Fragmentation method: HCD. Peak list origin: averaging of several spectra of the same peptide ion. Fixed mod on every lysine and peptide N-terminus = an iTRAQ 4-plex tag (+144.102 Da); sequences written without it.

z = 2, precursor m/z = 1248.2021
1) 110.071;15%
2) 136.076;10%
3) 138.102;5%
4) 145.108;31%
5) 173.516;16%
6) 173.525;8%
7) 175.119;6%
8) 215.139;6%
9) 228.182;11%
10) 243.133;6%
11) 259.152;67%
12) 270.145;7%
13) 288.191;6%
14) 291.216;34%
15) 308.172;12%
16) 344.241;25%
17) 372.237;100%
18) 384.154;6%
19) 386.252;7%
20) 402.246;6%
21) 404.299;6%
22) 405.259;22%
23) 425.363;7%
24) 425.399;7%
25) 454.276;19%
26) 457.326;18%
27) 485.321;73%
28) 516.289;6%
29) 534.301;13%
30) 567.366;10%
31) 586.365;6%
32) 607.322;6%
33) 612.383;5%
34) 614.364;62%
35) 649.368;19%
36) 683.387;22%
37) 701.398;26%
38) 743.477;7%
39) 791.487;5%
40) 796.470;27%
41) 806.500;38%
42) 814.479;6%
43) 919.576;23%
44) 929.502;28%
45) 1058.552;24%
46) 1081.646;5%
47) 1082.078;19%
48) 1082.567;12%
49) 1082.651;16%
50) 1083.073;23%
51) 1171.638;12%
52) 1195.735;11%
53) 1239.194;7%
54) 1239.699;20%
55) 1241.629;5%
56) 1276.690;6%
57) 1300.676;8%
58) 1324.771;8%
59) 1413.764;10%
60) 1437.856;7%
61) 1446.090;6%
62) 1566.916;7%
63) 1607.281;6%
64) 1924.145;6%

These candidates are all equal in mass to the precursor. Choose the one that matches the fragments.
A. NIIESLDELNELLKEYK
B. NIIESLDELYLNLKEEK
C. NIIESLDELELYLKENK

Which one? C, NIIESLDELELYLKENK.

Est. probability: 99%
What each peak is: b2 = 372.24, b3 = 485.32, b1 = 259.15, b4 = 614.36, y4 = 806.50, y1 = 291.22, cleaved tag = 145.11, b7 = 929.50, b6-H2O = 796.47, b5 = 701.40, a2 = 344.24, b8 = 1058.55, y5 = 919.58, y2 = 405.26, b5-H2O = 683.39, precursor-NH3++ = 1239.70, a3 = 457.33, y6 = 1082.65, y3 = 534.30, b9 = 1171.64, y7 = 1195.74, imm(Y) = 136.08, b11 = 1413.76, y8 = 1324.77, b10 = 1300.68, precursor-H2O++ = 1239.19, y10 = 1566.92, y9 = 1437.86, IE-CO internal = 215.14, y3-H2O = 516.29, KE internal = 402.25, IE internal = 243.13, a4 = 586.37, b6 = 814.48